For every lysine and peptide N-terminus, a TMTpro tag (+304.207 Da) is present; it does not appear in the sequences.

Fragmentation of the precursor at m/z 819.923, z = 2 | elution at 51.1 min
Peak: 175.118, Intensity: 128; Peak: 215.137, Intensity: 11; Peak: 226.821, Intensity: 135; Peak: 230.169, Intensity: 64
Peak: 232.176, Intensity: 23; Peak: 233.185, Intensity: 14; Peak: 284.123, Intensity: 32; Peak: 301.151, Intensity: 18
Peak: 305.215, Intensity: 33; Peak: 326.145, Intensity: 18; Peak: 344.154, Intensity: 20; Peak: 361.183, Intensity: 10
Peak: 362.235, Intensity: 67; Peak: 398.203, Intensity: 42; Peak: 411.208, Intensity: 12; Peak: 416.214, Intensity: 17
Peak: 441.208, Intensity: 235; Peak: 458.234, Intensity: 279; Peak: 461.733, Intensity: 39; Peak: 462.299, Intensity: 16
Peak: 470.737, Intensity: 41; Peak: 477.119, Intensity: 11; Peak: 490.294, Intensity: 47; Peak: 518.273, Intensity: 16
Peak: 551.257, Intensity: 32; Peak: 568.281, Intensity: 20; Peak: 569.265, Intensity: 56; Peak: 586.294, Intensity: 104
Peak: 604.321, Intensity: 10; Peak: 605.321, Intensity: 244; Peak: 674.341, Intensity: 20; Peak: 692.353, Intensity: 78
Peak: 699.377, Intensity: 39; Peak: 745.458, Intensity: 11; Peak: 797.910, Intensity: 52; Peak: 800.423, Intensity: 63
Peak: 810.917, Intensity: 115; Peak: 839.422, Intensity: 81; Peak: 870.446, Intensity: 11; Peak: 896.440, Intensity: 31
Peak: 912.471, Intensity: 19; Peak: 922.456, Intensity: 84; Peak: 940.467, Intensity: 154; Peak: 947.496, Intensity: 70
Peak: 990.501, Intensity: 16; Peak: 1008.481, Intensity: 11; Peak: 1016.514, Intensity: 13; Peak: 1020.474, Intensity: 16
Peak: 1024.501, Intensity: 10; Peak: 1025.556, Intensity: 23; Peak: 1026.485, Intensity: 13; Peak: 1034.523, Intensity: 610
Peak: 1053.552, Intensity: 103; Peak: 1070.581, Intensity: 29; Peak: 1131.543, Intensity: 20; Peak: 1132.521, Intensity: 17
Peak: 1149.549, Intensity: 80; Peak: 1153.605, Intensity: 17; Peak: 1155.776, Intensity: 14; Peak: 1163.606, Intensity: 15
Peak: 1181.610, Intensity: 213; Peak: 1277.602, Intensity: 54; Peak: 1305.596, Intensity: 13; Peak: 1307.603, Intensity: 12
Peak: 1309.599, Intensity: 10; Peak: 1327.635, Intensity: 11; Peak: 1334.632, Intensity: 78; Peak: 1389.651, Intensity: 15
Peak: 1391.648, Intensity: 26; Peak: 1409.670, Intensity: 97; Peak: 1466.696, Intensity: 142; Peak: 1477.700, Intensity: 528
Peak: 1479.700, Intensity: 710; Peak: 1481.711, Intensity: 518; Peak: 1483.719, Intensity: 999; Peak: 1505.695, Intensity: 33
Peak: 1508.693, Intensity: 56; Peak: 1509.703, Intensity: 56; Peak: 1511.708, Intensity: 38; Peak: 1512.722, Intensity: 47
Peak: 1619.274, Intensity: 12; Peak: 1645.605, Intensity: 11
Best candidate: GQDSFTIQPGER
Match probability: 99%
Modifications: only the fixed ones
Elemental formula: C64[13C]7H112N18[15N]2O24
Intensity explained: 43%
Bonds covered: 10 of 11
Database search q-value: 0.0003
Measured neutral mass: 1637.831 Da
Residues whose order the peaks leave open: G10-E11
Fragment assignments:
175.118 → y1
361.183 → y3
458.234 → y4
586.294 → y5
699.377 → y6
800.423 → y7
947.496 → y8
1034.523 → y9
1149.549 → y10
1277.602 → y11
362.235 → b1
490.294 → b2
605.321 → b3
692.353 → b4
839.422 → b5
940.467 → b6
1053.552 → b7
1181.610 → b8
344.154 → y3-NH3
441.208 → y4-NH3
568.281 → y5-H2O
569.265 → y5-NH3
1016.514 → y9-H2O
1131.543 → y10-H2O
1132.521 → y10-NH3
674.341 → b4-H2O
922.456 → b6-H2O
1163.606 → b8-H2O
462.299 → a2
912.471 → a6
1025.556 → a7
810.917 → parent-H2O(2+)
215.137 → int(TI)
284.123 → int(PGE)
305.215 → tag ion

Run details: Peptides were produced with trypsin as the protease. Spectra from Orbitrap Fusion Lumos.